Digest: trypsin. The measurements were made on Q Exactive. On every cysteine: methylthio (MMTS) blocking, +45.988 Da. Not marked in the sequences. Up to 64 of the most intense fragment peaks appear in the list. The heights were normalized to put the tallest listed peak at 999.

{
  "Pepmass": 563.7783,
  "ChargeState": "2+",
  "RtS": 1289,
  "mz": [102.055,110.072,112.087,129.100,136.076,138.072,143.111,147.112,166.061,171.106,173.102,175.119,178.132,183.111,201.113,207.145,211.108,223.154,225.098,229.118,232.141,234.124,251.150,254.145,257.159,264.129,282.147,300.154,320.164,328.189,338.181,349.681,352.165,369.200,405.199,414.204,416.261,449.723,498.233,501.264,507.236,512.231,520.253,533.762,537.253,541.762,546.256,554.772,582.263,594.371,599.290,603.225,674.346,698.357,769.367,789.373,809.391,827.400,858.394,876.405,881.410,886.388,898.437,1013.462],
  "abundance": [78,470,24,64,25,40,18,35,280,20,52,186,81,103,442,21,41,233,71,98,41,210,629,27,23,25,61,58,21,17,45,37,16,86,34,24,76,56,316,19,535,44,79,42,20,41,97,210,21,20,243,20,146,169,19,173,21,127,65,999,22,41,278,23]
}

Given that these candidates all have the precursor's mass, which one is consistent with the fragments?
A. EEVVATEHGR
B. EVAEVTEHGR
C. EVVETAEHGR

B: EVAEVTEHGR.

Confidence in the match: 99%
Explained peaks: 175.119 (y1), 232.141 (y2), 369.200 (y3), 599.290 (y5), 698.357 (y6), 349.681 (y6^2+), 827.400 (y7), 414.204 (y7^2+), 898.437 (y8), 449.723 (y8^2+), 229.118 (b2), 300.154 (b3), 582.263 (y5-NH3), 809.391 (y7-H2O), 405.199 (y7-H2O^2+), 881.410 (y8-NH3), 211.108 (b2-H2O), 282.147 (b3-H2O), 102.055 (a1), 554.772 (precursor-H2O^2+), 110.072 (imm H), 112.087 (imm R-NH3)